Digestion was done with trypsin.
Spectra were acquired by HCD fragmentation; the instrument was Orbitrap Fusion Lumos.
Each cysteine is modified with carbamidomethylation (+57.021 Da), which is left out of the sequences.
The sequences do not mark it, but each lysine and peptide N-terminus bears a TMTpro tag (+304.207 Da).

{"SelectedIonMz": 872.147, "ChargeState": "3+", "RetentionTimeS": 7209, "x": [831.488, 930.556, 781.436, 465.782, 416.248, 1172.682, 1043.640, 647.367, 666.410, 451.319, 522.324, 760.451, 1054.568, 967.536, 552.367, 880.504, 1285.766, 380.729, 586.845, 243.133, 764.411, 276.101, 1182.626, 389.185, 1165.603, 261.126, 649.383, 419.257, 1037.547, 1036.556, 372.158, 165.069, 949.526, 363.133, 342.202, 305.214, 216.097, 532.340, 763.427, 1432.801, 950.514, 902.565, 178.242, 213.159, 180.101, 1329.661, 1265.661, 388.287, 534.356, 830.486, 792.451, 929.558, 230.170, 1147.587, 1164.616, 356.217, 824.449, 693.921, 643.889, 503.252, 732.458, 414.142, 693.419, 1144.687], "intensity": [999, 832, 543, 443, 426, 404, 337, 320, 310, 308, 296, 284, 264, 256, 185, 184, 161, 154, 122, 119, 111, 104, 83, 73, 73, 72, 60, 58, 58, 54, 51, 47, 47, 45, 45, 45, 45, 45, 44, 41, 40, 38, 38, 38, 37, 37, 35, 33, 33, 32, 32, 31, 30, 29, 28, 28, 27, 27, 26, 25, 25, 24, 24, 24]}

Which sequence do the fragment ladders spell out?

The precursor is at m/z 872.147, its charge is 3+, and its neutral mass is 2613.419 Da.

Series: y; read from: C-terminus; start: water plus a proton (19.018):
y1 451.319: +432.301 = K(+304.21)
y2 552.367: +101.048 = T
y3 666.410: +114.043 = N
y4 781.436: +115.026 = D
y5 880.504: +99.068 = V
y6 967.536: +87.032 = S
y7 1054.568: +87.032 = S
y8 1182.626: +128.058 = Q
y9 1329.661: +147.035 = M(+15.99)
From: last y ion; to: whole peptide (MH+); difference: 1284.77 = a gap, left open

b series | from N-terminus | start H+ (1.007):
b1 419.257: +418.250 = N with the terminal +304.21
b2 532.340: +113.083 = L/I
b3 647.367: +115.027 = D
b4 760.451: +113.084 = L/I
b5 831.488: +71.037 = A
b6 930.556: +99.068 = V
b7 1043.640: +113.084 = L/I
b8 1172.682: +129.042 = E
b9 1285.766: +113.084 = L/I
b10 1432.801: +147.035 = M(+15.99)

NLDLAVLELM(+15.99)QSSVDNTK matches; calculated mass 2613.418 Da. The ladders do not distinguish L from I.

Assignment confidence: 99%
Labelled peaks:
  213.159 internal VL
  216.097 internal QS
  243.133 internal LE
  261.126 internal LM(+15.99)
  276.101 internal M(+15.99)Q
  305.214 cleaved tag
  342.202 internal LDL
  356.217 internal LEL
  363.133 internal M(+15.99)QS
  389.185 internal LM(+15.99)Q
  419.257 b(1)
  451.319 y(1)
  503.252 internal LELM(+15.99)
  532.340 b(2)
  534.356 y(2)-H2O
  552.367 y(2)
  647.367 b(3)
  649.383 y(3)-NH3
  666.410 y(3)
  732.458 a(4)
  760.451 b(4)
  763.427 y(4)-H2O
  764.411 y(4)-NH3
  781.436 y(4)
  831.488 b(5)
  880.504 y(5)
  902.565 a(6)
  930.556 b(6)
  949.526 y(6)-H2O
  950.514 y(6)-NH3
  967.536 y(6)
  1036.556 y(7)-H2O
  1037.547 y(7)-NH3
  1043.640 b(7)
  1054.568 y(7)
  1144.687 a(8)
  1164.616 y(8)-H2O
  1165.603 y(8)-NH3
  1172.682 b(8)
  1182.626 y(8)
  1265.661 y(9)-CH4SO
  1285.766 b(9)
  1329.661 y(9)
  1432.801 b(10)